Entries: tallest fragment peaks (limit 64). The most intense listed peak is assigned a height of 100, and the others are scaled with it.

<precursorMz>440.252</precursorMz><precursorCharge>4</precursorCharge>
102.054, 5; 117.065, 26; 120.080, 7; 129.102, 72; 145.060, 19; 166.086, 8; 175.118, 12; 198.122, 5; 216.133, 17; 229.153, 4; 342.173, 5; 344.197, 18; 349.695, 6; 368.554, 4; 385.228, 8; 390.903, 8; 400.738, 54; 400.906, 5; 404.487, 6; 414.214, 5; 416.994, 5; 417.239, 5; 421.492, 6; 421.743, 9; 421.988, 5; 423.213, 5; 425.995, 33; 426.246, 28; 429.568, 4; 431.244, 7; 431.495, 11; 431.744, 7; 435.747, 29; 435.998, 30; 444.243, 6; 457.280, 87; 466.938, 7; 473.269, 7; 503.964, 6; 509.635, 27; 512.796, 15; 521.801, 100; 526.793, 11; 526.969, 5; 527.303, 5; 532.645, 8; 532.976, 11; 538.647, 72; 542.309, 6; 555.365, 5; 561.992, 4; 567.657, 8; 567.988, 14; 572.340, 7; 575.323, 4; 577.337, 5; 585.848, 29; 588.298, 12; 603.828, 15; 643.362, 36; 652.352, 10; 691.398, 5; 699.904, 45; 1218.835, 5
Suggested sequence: GSSKIDKELINRIER
Probability: 99%
PTMs: none
Monoisotopic mass: 1756.9795 Da
Cleavages seen: 11 of 14
Protein: Tryptophan--tRNA ligase, cytoplasmic (WARS1, P23381)
Organism: Homo sapiens
Residues whose order the peaks leave open: N11-E14
Fragment assignments: y1 at 175.118, y5 2+ at 344.197, y6 2+ at 400.738, y7 2+ at 457.280, y8 2+ at 521.801, y9 2+ at 585.848, y9 3+ at 390.903, y10 2+ at 643.362, y11 2+ at 699.904, y11 3+ at 466.938, y12 3+ at 509.635, y13 3+ at 538.647, y14 3+ at 567.657, y14 4+ at 425.995, b2 at 145.060, b5 at 473.269, b6 at 588.298, y8-H2O 2+ at 512.796, y9-NH3 2+ at 577.337, b4-H2O at 342.173, b7-H2O 2+ at 349.695, b8-H2O 2+ at 414.214, b10-H2O 2+ at 527.303, a2 at 117.065, precursor-H2O 4+ at 435.747, precursor-NH3 4+ at 435.998, int. SK-H2O at 198.122, int. SK at 216.133, int. SKID at 444.243, imm E at 102.054, y14 4+ isotope at 426.246, y14 3+ isotope at 567.988

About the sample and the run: Sampled organism(s): Homo sapiens. The spectra were recorded with HCD fragmentation.